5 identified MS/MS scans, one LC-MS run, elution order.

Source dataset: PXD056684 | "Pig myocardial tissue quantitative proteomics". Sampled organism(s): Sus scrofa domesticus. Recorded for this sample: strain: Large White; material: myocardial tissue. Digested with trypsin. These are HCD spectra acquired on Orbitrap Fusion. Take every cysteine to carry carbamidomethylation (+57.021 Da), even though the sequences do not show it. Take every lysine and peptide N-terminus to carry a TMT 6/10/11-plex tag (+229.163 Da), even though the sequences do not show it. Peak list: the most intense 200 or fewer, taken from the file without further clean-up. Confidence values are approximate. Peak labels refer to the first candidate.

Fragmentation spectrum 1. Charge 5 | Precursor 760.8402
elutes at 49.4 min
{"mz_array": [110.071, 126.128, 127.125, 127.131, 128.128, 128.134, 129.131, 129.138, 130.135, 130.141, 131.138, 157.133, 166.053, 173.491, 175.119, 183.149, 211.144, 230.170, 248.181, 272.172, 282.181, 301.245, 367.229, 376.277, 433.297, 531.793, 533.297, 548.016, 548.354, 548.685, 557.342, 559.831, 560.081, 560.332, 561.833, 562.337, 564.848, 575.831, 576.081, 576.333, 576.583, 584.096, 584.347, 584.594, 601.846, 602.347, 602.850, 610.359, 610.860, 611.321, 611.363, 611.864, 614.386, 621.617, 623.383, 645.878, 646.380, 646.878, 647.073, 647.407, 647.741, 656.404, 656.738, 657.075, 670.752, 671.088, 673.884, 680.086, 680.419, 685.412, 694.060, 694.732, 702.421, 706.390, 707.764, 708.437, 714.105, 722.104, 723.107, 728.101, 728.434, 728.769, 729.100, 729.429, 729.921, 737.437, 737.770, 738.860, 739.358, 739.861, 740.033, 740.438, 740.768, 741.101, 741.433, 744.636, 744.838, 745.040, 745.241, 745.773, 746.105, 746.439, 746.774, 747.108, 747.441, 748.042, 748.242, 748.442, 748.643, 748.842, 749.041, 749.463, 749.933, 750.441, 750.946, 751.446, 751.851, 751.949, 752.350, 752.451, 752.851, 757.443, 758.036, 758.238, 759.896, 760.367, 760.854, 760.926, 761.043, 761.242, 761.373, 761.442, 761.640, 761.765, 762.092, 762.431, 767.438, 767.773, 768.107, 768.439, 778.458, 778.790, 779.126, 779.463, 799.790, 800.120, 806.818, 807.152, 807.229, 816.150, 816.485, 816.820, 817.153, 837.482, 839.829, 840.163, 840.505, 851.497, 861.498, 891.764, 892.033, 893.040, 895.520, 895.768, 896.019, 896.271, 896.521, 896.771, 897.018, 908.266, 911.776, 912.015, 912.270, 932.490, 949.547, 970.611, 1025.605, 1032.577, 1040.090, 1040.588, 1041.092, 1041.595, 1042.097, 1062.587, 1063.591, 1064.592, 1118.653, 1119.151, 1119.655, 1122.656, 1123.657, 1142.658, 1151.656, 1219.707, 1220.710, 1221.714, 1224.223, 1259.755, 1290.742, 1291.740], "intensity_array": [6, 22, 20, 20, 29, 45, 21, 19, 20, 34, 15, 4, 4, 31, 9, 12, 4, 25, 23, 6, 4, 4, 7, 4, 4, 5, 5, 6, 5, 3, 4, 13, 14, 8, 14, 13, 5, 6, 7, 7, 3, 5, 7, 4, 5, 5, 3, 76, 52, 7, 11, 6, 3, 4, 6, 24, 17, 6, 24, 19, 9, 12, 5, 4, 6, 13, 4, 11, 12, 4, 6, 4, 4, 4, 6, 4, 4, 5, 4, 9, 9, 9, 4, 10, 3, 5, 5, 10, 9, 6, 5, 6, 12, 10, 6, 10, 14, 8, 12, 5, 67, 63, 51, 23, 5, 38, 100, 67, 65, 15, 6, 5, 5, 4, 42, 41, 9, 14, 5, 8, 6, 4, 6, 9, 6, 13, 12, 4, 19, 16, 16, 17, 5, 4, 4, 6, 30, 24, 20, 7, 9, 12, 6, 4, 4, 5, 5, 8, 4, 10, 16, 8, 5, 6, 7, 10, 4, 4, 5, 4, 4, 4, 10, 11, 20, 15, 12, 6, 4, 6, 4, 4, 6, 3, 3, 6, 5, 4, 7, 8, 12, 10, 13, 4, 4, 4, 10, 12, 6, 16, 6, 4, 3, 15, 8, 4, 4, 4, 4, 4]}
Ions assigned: 175.119 y1 +R, 272.172 y2 +P, 611.321 y5 +PQN, 1025.605 y7 +GK, 1122.656 y8 +P, 561.833 y8++, 1219.707 y9 +P, 610.359 y9++, 1290.742 y10 +A, 645.878 y10++, 702.421 y11++ +I, 750.946 y12++ +P, 564.848 b7++, 623.383 b12+++, 656.404 b13+++ +V, 680.086 b14+++ +A, 767.438 b16+++ +M(+15.99)D, 799.790 b17+++ +P, 837.482 b18+++ +I, 601.846 y9-NH3++, 748.042 precursor-CH4SO^5, 757.443 precursor-NH3^5, 282.181 int. PIA, 851.497 int. PGKPQN, 230.170 tag ion, 126.128 reporter, 127.125 reporter, 127.131 reporter, 128.128 reporter, 128.134 reporter, 129.131 reporter, 129.138 reporter, 130.135 reporter, 130.141 reporter, 131.138 reporter, 562.337 y8++ 13C, 602.347 y9-NH3++ 13C, 602.850 y9-NH3++ 13C2, 610.860 y9++ 13C, 611.363 y9++ 13C2, 611.864 y9++ 13C3, 646.380 y10++ 13C, 646.878 y10++ 13C2, 656.738 b13+++ 13C, 657.075 b13+++ 13C2, 680.419 b14+++ 13C, 748.242 precursor-CH4SO^5 13C, 748.442 precursor-CH4SO^5 13C2, 748.643 precursor-CH4SO^5 13C3, 751.446 y12++ 13C, 751.949 y12++ 13C2, 752.451 y12++ 13C3, 767.773 b16+++ 13C, 768.107 b16+++ 13C2, 768.439 b16+++ 13C3, 800.120 b17+++ 13C, 1123.657 y8 13C, 1220.710 y9 13C, 1221.714 y9 13C2, 1291.740 y10 13C
Proposed sequence: GSGKPSRPSKPTVAM(+15.99)DPIAPPGKPQNPR
How sure: very likely
Modifications: oxidation on M15
Mass error: -1.5 ppm
Bond coverage: 13 of 27

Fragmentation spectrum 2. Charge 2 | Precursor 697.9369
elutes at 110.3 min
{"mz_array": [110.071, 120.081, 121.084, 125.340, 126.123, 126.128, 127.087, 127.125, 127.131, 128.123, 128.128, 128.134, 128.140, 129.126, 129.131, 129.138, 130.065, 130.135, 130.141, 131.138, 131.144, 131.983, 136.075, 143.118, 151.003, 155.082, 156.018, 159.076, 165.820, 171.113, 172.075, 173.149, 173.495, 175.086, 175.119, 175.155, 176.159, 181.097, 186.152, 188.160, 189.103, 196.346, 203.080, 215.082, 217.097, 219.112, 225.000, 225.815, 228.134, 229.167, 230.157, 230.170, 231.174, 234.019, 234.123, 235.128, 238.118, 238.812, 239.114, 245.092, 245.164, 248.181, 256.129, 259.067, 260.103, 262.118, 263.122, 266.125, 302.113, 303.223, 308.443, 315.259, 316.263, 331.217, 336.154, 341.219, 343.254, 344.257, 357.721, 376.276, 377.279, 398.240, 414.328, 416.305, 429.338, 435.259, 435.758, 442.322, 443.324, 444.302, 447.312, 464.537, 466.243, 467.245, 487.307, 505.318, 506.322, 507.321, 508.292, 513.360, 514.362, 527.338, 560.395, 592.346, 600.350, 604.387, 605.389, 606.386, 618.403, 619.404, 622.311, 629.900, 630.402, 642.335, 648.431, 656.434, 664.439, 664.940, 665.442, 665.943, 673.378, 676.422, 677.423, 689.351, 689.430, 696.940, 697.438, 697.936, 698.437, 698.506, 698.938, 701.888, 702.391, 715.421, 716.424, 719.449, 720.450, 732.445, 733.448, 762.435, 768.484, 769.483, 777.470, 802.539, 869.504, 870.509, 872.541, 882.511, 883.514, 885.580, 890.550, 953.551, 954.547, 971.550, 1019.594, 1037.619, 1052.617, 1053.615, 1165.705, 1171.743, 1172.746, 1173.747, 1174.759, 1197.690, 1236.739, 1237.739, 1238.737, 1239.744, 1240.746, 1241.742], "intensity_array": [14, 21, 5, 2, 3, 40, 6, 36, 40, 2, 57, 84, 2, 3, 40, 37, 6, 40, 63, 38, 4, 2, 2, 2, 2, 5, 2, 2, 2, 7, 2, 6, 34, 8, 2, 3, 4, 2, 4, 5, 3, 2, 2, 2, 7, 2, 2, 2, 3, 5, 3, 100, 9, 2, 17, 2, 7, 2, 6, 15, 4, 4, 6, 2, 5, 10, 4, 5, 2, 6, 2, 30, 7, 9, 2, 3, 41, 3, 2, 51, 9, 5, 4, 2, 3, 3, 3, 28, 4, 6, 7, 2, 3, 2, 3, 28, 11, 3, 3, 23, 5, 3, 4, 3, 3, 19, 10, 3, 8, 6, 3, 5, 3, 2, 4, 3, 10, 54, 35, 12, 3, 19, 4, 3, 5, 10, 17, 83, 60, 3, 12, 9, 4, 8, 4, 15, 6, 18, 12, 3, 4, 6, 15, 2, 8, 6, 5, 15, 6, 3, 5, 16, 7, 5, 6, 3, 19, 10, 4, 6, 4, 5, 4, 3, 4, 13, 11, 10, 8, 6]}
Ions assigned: 376.276 y1 +K, 505.318 y2 +E, 618.403 y3 +I, 719.449 y4 +T, 882.511 y5 +Y, 953.551 y6 +A, 1052.617 y7 +V, 343.254 b1 +I, 442.322 b2 +V, 513.360 b3 +A, 676.422 b4 +Y, 777.470 b5 +T, 890.550 b6 +I, 1019.594 b7 +E, 487.307 y2-H2O, 872.541 b6-H2O, 315.259 a1, 414.328 a2, 648.431 a4, 689.430 precursor-NH3++, 697.936 precursor++, 336.154 int. AYT, 136.075 imm(Y), 230.170 tag ion, 126.123 reporter, 126.128 reporter, 127.125 reporter, 127.131 reporter, 128.123 reporter, 128.128 reporter, 128.134 reporter, 128.140 reporter, 129.126 reporter, 129.131 reporter, 129.138 reporter, 130.135 reporter, 130.141 reporter, 131.138 reporter, 131.144 reporter, 231.174 tag ion 13C, 316.263 a1 13C, 344.257 b1 13C, 377.279 y1 13C, 443.324 b2 13C, 506.322 y2 13C, 507.321 y2 13C2, 514.362 b3 13C, 619.404 y3 13C, 677.423 b4 13C, 698.437 precursor++ 13C, 698.938 precursor++ 13C2, 720.450 y4 13C, 883.514 y5 13C, 954.547 y6 13C, 1053.615 y7 13C
Proposed sequence: IVAYTIEK
How sure: near certain
Modifications: only the fixed ones
Mass error: +0.4 ppm
Bond coverage: 7 of 7

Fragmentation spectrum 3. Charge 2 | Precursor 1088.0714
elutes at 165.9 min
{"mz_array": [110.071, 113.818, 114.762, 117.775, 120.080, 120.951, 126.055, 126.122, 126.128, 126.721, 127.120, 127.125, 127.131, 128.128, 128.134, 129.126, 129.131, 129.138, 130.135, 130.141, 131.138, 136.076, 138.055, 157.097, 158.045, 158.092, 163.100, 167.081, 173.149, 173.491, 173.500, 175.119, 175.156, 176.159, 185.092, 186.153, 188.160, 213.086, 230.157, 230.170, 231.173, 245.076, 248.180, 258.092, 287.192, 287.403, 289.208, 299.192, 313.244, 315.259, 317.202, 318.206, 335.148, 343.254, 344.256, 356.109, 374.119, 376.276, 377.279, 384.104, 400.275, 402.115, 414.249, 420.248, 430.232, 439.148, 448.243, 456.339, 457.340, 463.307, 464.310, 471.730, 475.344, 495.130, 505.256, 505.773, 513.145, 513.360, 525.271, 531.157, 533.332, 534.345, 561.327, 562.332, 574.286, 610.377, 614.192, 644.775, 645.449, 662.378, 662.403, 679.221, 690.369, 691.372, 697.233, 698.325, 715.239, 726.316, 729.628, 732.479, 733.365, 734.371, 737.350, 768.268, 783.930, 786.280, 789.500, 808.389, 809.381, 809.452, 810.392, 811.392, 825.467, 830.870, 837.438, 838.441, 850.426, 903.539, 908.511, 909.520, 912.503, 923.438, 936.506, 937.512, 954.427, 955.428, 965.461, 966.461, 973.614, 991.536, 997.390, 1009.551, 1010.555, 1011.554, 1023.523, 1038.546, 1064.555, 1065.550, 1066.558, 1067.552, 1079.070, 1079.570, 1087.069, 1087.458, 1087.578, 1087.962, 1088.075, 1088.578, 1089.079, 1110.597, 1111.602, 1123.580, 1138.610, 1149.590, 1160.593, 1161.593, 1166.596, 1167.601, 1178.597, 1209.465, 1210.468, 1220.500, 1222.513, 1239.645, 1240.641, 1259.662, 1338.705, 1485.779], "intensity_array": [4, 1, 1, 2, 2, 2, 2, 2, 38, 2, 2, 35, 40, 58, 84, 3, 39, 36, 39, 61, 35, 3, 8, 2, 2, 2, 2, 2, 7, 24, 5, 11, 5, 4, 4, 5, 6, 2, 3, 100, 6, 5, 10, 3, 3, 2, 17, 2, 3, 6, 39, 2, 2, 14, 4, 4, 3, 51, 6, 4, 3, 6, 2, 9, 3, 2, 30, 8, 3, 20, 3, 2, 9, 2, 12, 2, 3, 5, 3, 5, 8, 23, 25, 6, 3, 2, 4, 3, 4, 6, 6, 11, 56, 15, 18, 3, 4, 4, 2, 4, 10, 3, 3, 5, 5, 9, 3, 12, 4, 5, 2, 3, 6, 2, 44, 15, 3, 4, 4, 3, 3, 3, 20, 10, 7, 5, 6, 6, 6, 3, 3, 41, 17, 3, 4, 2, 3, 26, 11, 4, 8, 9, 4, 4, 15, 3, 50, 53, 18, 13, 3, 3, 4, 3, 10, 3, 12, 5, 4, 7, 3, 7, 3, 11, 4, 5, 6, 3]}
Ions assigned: 376.276 y1 +K, 463.307 y2 +S, 534.345 y3 +A, 662.403 y4 +Q, 825.467 y5 +Y, 912.503 y6 +S, 1009.551 y7 +P, 1110.597 y8 +T, 1239.645 y9 +E, 1338.705 y10 +V, 1485.779 y11 +F, 317.202 b1 +S, 448.243 b2 +M, 561.327 b3 +L, 690.369 b4 +E, 837.438 b5 +F, 936.506 b6 +V, 1065.550 b7 +E, 1166.596 b8 +T, 991.536 y7-H2O, 430.232 b2-H2O, 289.208 a1, 420.248 a2, 533.332 a3, 662.378 a4, 908.511 a6, 1079.070 precursor-H2O++, 1088.075 precursor++, 157.097 int. PS-CO, 167.081 int. PS-H2O, 185.092 int. PS, 120.080 imm(F), 136.076 imm(Y), 230.170 tag ion, 126.122 reporter, 126.128 reporter, 127.120 reporter, 127.125 reporter, 127.131 reporter, 128.128 reporter, 128.134 reporter, 129.126 reporter, 129.131 reporter, 129.138 reporter, 130.135 reporter, 130.141 reporter, 131.138 reporter, 231.173 tag ion 13C, 318.206 b1 13C, 377.279 y1 13C, 464.310 y2 13C, 562.332 b3 13C, 691.372 b4 13C, 838.441 b5 13C, 909.520 a6 13C, 937.512 b6 13C, 1010.555 y7 13C, 1011.554 y7 13C2, 1066.558 b7 13C, 1067.552 b7 13C2, 1079.570 precursor-H2O++ 13C, 1088.578 precursor++ 13C, 1089.079 precursor++ 13C2, 1111.602 y8 13C, 1167.601 b8 13C, 1240.641 y9 13C
Proposed sequence: SMLEFVETPSYQASK
How sure: near certain
Modifications: only the fixed ones
Mass error: -2.4 ppm
Bond coverage: 14 of 14

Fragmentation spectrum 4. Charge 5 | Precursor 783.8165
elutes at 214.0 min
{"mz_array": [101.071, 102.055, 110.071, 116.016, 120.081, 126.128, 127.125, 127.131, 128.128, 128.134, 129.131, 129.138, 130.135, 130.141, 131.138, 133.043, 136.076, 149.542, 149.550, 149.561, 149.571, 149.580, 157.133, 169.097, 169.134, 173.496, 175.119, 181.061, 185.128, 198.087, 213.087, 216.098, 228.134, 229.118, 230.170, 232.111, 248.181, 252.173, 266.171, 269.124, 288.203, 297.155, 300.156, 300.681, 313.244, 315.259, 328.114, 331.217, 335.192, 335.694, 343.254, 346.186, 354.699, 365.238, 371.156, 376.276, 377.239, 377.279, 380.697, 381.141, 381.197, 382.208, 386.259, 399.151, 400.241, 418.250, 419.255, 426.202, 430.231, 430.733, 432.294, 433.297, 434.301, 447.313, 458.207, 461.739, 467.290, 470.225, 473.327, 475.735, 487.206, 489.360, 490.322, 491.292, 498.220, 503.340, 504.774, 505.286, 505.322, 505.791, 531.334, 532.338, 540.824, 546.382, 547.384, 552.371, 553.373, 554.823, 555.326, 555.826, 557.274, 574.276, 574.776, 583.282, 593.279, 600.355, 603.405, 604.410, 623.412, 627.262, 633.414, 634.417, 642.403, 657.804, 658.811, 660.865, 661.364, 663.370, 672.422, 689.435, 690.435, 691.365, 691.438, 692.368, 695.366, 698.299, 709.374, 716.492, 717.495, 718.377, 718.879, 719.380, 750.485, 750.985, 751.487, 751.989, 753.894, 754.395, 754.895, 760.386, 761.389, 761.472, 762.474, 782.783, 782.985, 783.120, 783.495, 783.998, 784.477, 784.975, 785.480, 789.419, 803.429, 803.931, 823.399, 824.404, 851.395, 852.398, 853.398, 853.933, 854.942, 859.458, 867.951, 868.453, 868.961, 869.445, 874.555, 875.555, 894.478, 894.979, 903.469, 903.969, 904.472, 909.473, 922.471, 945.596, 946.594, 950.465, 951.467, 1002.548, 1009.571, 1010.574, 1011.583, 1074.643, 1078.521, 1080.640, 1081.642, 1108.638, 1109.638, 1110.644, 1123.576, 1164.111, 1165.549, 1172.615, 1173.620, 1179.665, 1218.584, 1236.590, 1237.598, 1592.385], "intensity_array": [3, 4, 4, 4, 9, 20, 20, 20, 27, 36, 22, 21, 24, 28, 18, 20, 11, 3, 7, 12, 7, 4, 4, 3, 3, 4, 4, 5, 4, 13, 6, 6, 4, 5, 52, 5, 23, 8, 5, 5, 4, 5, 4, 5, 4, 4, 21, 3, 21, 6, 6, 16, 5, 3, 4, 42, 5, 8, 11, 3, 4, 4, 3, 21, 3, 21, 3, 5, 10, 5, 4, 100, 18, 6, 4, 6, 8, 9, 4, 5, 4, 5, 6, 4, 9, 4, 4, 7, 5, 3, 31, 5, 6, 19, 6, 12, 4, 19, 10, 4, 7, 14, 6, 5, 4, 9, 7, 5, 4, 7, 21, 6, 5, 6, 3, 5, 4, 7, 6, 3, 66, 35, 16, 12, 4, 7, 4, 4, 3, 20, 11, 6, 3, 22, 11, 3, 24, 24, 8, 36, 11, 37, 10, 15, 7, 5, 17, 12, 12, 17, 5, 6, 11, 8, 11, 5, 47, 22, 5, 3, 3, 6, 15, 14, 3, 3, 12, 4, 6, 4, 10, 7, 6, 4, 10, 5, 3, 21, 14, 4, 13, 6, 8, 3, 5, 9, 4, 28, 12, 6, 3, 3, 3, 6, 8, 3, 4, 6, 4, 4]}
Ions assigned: 376.276 y1 +K, 433.297 y2 +G, 546.382 y3 +L, 633.414 y4 +S, 690.435 y5 +G, 761.472 y6 +A, 874.555 y7 +L, 945.596 y8 +A, 1074.643 y9 +E, 331.217 b1 +T, 418.250 b2 +S, 531.334 b3 +L, 691.365 b4 +C, 851.395 b5 +C, 950.465 b6 +V, 1078.521 b7 +Q, 1165.549 b8 +S, 1236.590 b9 +A, 894.478 b12++ +PPK, 1172.615 b18++, 672.422 y5-H2O, 400.241 b2-H2O, 1218.584 b9-H2O, 1164.111 b18-NH3++, 503.340 a3, 663.370 a4, 823.399 a5, 922.471 a6, 198.087 int. AGS-H2O, 216.098 int. AGS, 300.156 int. AVE, 328.114 int. PDD, 399.151 int. PDDA, 458.207 int. PATGM, 498.220 int. PDDAV, 552.371 int. PPK, 557.274 int. PATGMV, 623.412 int. APPK, 627.262 int. PDDAVE, 101.071 imm(Q), 102.055 imm(E), 133.043 imm(C(cam)), 230.170 tag ion, 126.128 reporter, 127.125 reporter, 127.131 reporter, 128.128 reporter, 128.134 reporter, 129.131 reporter, 129.138 reporter, 130.135 reporter, 130.141 reporter, 131.138 reporter, 377.279 y1 13C, 419.255 b2 13C, 434.301 y2 13C, 532.338 b3 13C, 547.384 y3 13C, 553.373 int. PPK 13C, 634.417 y4 13C, 691.438 y5 13C, 692.368 b4 13C, 762.474 y6 13C, 824.404 a5 13C, 852.398 b5 13C, 853.398 b5 13C2, 875.555 y7 13C, 894.979 b12++ 13C, 946.594 y8 13C, 951.467 b6 13C, 1237.598 b9 13C
Proposed sequence: TSLCCVQSAPPKPATGMVPDDAVEALAGSLGK
How sure: near certain
Modifications: only the fixed ones
Mass error: -2.5 ppm
Bond coverage: 20 of 31

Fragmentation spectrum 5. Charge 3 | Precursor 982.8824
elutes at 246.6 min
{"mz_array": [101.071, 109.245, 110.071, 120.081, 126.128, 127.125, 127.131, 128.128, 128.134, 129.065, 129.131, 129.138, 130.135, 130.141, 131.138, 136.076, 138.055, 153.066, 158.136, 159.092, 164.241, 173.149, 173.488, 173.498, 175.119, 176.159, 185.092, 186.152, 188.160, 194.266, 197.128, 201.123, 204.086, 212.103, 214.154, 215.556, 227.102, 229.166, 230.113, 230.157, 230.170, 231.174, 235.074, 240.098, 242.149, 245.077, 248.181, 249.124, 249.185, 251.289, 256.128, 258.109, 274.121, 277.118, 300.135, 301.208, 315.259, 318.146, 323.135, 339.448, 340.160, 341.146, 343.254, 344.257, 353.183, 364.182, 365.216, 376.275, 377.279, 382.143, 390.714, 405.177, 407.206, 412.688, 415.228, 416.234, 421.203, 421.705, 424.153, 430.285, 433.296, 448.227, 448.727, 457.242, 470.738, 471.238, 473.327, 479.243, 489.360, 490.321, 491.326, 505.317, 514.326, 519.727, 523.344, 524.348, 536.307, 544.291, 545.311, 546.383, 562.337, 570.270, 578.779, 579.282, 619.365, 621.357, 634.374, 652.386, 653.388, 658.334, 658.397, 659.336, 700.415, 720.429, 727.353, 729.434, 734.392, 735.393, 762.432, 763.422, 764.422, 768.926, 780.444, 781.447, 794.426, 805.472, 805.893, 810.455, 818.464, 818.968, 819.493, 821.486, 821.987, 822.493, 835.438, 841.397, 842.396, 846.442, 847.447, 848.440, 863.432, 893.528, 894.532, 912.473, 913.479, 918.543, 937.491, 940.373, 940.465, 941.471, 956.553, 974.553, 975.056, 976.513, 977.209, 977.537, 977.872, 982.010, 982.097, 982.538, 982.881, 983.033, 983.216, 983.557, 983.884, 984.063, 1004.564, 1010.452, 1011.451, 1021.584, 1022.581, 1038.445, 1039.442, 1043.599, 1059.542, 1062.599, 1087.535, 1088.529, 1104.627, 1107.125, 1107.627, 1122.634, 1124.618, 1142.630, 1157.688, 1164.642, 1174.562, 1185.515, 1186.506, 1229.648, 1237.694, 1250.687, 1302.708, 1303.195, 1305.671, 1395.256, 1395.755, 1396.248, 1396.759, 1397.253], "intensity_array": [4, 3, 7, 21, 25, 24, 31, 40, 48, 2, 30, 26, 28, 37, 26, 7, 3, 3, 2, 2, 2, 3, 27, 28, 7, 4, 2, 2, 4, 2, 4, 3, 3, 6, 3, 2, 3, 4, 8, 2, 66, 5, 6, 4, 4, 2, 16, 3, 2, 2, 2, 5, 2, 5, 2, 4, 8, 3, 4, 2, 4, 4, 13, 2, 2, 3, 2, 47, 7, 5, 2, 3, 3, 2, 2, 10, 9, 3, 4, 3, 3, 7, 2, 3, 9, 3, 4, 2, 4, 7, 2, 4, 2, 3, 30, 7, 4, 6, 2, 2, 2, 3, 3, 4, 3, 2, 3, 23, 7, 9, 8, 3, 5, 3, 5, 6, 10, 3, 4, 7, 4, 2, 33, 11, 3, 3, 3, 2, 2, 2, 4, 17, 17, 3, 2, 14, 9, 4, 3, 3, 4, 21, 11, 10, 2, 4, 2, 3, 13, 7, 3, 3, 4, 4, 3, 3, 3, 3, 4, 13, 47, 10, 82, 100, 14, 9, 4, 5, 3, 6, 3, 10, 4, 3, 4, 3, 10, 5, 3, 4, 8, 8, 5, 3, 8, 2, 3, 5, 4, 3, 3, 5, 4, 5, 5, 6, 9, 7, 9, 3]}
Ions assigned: 376.275 y1 +K, 536.307 y2 +C, 720.429 y4 +AL, 819.493 y5 +V, 1157.688 y8 +PQL, 821.486 y12++, 1107.125 y17++, 1164.642 y18++ +D, 1302.708 y20++ +FE, 343.254 b1 +L, 490.321 b2 +F, 619.365 b3 +E, 734.392 b4 +D, 863.432 b5 +E, 976.513 b6 +L, 1305.671 b9 +TLD, 1043.599 y7-NH3, 1059.542 b7-H2O, 315.259 a1, 835.438 a5, 977.209 precursor-NH3+++, 982.881 precursor+++, 101.071 imm(Q), 120.081 imm(F), 230.170 tag ion, 126.128 reporter, 127.125 reporter, 127.131 reporter, 128.128 reporter, 128.134 reporter, 129.131 reporter, 129.138 reporter, 130.135 reporter, 130.141 reporter, 131.138 reporter, 231.174 tag ion 13C, 344.257 b1 13C, 377.279 y1 13C, 491.326 b2 13C, 735.393 b4 13C, 821.987 y12++ 13C, 822.493 y12++ 13C2, 977.537 precursor-NH3+++ 13C, 977.872 precursor-NH3+++ 13C2, 983.216 precursor+++ 13C, 983.557 precursor+++ 13C2, 983.884 precursor+++ 13C3, 1107.627 y17++ 13C
Proposed sequence: LFEDELTLDNLTRPQLVALCK
How sure: near certain
Modifications: only the fixed ones
Mass error: -1.6 ppm
Bond coverage: 12 of 20